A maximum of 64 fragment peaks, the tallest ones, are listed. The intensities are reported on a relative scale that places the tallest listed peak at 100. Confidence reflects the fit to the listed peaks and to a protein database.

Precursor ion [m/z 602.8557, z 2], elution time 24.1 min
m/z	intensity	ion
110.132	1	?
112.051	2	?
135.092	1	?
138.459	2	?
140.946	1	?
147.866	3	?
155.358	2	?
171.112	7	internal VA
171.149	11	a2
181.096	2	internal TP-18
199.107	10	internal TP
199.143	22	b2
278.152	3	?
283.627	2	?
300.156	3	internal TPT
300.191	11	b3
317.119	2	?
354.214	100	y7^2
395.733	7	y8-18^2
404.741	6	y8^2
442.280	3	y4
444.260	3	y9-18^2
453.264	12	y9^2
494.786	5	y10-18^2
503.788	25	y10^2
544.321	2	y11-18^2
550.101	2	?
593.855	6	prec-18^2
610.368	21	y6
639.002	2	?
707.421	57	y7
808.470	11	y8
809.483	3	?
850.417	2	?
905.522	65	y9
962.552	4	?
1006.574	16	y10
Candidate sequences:
1. VVTPTPPAPVAR (confidence 99%)
Modifications: none | Chemical formula: C55H93N15O15 | Monoisotopic mass: 1203.6976 Da | Precursor mass error: -0.6 ppm | Explained intensity: 92% | Cleavages seen: 6 of 11 | Source protein: DUF7507 domain-containing protein (FEAC_09300, A0A0D8FVB6) | Organism: Ferrimicrobium acidiphilum | Order taken from the database: P7-A8, P9-R12

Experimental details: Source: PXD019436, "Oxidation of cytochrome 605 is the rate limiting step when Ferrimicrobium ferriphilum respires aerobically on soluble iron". Sample origin: Ferrimicrobium acidiphilum DSM 19497. Recorded for this sample: strain: DSM 19497; material: cells. Proteolysis was carried out with trypsin. Measured on Orbitrap Fusion (HCD).